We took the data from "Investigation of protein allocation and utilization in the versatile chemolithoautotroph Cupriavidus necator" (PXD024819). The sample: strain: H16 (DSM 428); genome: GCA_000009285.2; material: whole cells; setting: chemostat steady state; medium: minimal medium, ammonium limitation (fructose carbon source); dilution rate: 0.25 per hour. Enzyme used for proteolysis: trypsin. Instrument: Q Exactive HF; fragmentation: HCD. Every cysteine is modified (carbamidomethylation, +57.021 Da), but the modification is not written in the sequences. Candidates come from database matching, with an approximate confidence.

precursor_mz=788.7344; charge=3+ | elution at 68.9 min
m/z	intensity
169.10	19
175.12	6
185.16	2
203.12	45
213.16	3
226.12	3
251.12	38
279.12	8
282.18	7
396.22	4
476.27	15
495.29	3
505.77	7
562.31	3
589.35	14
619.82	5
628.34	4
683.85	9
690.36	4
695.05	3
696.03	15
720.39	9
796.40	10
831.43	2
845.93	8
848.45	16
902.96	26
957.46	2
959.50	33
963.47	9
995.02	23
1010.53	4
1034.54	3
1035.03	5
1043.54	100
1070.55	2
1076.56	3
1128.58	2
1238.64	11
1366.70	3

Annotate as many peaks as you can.
y18++ 1043.54, a2 251.12, y16++ 959.50, y15++ 902.96, y17++ 995.02, internal PA 169.10, y7 848.45, y4 476.27, y18+++ 696.03, y5 589.35, y13++ 796.40, y6 720.39, y8 963.47, b2 279.12, y14++ 845.93, internal PAL 282.18, y1 175.12, y18-NH3++ 1035.03, internal PALN 396.22, y9 1076.56, internal PALNV 495.29, y18-H2O++ 1034.54, y7-NH3 831.43

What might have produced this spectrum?
FMPALNVTREEIDQMIGMLR
Chance of being right: 99%